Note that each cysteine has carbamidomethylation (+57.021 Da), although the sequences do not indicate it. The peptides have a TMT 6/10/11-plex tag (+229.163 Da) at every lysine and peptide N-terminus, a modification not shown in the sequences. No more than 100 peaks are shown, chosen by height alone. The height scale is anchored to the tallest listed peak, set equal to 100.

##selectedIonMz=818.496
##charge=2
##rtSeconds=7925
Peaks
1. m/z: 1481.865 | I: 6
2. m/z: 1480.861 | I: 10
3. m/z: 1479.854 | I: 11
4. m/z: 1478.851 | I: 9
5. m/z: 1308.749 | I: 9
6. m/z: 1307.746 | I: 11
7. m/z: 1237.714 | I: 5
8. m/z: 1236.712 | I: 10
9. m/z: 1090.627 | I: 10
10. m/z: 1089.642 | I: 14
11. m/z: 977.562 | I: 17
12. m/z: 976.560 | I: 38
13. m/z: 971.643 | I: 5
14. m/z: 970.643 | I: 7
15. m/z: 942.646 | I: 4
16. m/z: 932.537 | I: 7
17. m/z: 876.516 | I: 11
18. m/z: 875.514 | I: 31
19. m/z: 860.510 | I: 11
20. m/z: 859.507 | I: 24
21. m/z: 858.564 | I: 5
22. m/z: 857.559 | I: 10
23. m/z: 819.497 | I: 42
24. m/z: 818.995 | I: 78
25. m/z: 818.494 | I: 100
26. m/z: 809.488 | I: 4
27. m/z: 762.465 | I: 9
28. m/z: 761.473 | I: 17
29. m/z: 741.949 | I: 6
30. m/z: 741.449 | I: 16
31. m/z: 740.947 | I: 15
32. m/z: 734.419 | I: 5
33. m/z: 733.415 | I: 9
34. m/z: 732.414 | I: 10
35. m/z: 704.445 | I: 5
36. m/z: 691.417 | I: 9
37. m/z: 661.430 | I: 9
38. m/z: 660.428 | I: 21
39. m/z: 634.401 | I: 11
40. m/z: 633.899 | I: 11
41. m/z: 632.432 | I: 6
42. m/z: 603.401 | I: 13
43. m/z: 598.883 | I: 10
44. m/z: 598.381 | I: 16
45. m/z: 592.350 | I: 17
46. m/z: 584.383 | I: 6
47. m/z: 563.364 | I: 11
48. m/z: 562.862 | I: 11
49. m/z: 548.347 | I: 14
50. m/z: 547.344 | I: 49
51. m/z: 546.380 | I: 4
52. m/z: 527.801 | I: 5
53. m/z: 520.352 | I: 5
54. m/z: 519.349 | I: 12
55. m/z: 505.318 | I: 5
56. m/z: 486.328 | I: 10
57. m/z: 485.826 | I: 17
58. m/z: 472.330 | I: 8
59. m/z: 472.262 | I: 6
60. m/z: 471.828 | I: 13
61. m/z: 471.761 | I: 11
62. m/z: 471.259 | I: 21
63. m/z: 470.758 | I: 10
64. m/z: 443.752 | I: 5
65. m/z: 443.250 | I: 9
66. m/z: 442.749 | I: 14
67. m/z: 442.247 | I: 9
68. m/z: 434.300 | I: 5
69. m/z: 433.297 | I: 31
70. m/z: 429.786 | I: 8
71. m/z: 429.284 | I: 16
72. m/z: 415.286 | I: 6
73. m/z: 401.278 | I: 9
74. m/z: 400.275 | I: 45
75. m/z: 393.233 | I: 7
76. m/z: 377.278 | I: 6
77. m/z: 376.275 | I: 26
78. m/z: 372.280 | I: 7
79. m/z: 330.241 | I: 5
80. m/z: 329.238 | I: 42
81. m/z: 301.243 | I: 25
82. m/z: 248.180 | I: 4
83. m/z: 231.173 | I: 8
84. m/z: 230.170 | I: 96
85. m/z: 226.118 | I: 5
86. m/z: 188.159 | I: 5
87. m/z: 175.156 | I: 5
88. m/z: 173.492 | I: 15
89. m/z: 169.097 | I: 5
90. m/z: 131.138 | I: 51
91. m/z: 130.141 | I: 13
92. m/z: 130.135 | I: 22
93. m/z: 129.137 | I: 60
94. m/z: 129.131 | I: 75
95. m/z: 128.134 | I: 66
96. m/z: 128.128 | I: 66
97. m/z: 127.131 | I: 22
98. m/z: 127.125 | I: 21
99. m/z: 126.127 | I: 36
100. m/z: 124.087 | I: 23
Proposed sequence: VAFITGGGTGIGK 0.99
PTMs: only the fixed ones
Chemical formula: C69[13C]8H128N16[15N]2O20
Calculated mass: 1634.9761 Da
Explained intensity: 71%
Bonds covered: 11 of 12
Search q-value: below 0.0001
Measured neutral mass: 1634.977 Da
Order not shown by the fragments: none
Ion assignments:
m/z 126.127: reporter ion
m/z 127.125: reporter ion
m/z 127.131: reporter ion
m/z 128.128: reporter ion
m/z 128.134: reporter ion
m/z 129.131: reporter ion
m/z 129.137: reporter ion
m/z 130.135: reporter ion
m/z 130.141: reporter ion
m/z 131.138: reporter ion
m/z 230.170: intact tag
m/z 231.173: intact tag iso1
m/z 301.243: a1
m/z 329.238: b1
m/z 330.241: b1 iso1
m/z 372.280: a2
m/z 376.275: y1
m/z 377.278: y1 iso1
m/z 400.275: b2
m/z 401.278: b2 iso1
m/z 415.286: y2-H2O
m/z 433.297: y2
m/z 434.300: y2 iso1
m/z 519.349: a3
m/z 520.352: a3 iso1
m/z 546.380: y3
m/z 547.344: b3
m/z 548.347: b3 iso1
m/z 603.401: y4
m/z 632.432: a4
m/z 660.428: b4
m/z 661.430: b4 iso1
m/z 704.445: y5
m/z 761.473: b5
m/z 809.488: p-H2O 2+
m/z 818.494: p 2+
m/z 818.995: p 2+ iso1
m/z 819.497: p 2+ iso2
m/z 875.514: b7
m/z 876.516: b7 iso1
m/z 932.537: b8
m/z 976.560: y9
m/z 977.562: y9 iso1
m/z 1089.642: y10
m/z 1236.712: y11
m/z 1237.714: y11 iso1
m/z 1307.746: y12
m/z 1308.749: y12 iso1

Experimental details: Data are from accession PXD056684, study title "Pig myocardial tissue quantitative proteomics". The sample was taken from Sus scrofa domesticus. Conditions of this sample: strain: Large White; material: myocardial tissue. The peptides come from proteins digested with trypsin. How were the spectra acquired? On Orbitrap Fusion, using HCD.